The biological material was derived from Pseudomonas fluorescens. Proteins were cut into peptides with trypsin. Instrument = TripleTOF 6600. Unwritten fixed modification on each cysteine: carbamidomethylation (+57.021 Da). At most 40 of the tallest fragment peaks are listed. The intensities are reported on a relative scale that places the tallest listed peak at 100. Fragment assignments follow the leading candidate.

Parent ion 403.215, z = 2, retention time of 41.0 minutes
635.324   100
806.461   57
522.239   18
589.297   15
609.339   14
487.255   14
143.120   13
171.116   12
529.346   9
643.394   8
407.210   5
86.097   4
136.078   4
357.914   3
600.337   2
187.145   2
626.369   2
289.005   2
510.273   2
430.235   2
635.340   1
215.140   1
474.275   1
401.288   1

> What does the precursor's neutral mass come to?
That works out to 804.415 Da: (m/z − 1.00728) × 2.

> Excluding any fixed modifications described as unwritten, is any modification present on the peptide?
Nope.

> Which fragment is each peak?
407.210 is y3 +TMR; 522.239 is y4 +D; 635.324 is y5 +L; 171.116 is b2 +AV; 143.120 is a2; 86.097 is imm(L/I)

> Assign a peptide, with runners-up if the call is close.
AVLDTMR
Reliability: 0.85

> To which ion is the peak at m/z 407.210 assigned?
m/z 407.210 is due to y3, that is, the last 3 residues (TMR), charge 1+.

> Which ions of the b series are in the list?
b2.

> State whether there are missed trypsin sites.
Zero missed sites.

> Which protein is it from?
Cysteine desulfurase IscS (iscS, Q3K7A5), residues 106 to 112.